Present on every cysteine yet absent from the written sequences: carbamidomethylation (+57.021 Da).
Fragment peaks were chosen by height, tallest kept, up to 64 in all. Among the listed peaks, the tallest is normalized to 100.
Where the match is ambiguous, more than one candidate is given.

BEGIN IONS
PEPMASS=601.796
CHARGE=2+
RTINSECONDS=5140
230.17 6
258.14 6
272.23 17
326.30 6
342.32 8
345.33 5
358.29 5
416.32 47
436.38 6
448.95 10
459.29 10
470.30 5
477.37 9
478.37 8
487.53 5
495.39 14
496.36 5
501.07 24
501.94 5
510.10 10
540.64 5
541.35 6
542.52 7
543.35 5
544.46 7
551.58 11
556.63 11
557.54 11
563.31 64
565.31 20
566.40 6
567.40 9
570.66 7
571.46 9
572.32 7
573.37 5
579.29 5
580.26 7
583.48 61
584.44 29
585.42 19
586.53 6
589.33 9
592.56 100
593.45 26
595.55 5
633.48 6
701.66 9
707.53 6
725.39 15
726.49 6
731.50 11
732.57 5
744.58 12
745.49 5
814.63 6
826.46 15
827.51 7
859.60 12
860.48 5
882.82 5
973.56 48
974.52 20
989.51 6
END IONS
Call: TKNDFTW[+15.9949]FK (confidence 55%)
Precursor neutral mass: 1201.577 Da
Interpreted peaks:
y5 744.58
y6 859.60
y7 973.56
y7++ 487.53
y8++ 551.58
b4 459.29
b6 707.53
b3-H2O 326.30
b5-NH3 589.33
precursor-H2O++ 592.56
y5 M+1 745.49
y6 M+1 860.48
y7 M+1 974.52

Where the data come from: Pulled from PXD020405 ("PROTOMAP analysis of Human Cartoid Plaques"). The sample analysed here came from Homo sapiens. 100 µg protein extract separated on 10% SDS-PAGE; each lane cut into 22 bands, in-gel trypsin digestion; label-free LC-MS/MS on LTQ or LTQ Orbitrap Velos. Recorded for this sample: material: carotid atherosclerotic plaque tissue; clinical group: carotid atherosclerosis; method: SDS-PAGE in-gel tryptic digest, label-free LC-MS/MS; fraction: gel band 3. Digest: trypsin. For these spectra the fragmentation method was CID. Fragment tolerance: 0.5 m/z.